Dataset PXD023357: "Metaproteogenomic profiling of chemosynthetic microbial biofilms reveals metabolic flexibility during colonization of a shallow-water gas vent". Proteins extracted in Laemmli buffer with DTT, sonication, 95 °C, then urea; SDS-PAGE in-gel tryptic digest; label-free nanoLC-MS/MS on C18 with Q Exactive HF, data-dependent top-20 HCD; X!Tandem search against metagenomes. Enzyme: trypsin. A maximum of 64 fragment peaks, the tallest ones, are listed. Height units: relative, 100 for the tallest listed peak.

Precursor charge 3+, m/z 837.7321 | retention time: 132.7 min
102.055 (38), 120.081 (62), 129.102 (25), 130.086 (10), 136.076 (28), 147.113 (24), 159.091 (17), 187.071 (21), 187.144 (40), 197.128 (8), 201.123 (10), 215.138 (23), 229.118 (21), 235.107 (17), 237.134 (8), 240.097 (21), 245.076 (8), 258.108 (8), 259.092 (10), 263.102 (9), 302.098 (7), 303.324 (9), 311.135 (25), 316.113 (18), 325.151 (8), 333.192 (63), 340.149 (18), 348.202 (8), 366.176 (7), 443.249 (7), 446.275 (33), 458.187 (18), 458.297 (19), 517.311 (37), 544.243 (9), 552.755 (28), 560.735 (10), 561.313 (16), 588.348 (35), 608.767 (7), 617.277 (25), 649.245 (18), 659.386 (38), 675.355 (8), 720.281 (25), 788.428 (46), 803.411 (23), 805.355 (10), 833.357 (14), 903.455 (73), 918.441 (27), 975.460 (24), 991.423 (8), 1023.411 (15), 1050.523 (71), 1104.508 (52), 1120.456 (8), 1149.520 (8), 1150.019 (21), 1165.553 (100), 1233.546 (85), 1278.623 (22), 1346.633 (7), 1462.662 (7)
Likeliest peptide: IPHVNNQDGEEIDFDEAAALWK
Confidence: very high
Precursor mass error: +1.2 ppm; Explained intensity: 75%; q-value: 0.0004; Measured neutral mass: 2510.174 Da; Order not shown by the fragments: I1-H3, V4-N5
Annotation: {"147.113": "y1", "333.192": "y2", "446.275": "y3", "517.311": "y4", "588.348": "y5", "659.386": "y6", "788.428": "y7", "903.455": "y8", "1050.523": "y9", "1165.553": "y10", "1278.623": "y11", "348.202": "b3", "561.313": "b5", "675.355": "b6", "803.411": "b7", "918.441": "b8", "975.460": "b9", "1104.508": "b10", "552.755": "b10++", "1233.546": "b11", "617.277": "b11++", "1346.633": "b12", "129.102": "y1-H2O", "130.086": "y1-NH3", "544.243": "b10-NH3++", "608.767": "b11-NH3++", "187.071": "GE internal", "201.123": "ID-CO internal", "229.118": "ID internal", "235.107": "DF-CO internal", "237.134": "HV internal", "245.076": "DE internal", "259.092": "EE internal", "263.102": "DF internal", "302.098": "DGE internal", "316.113": "GEE internal", "102.055": "imm E", "120.081": "imm F", "159.091": "imm W"}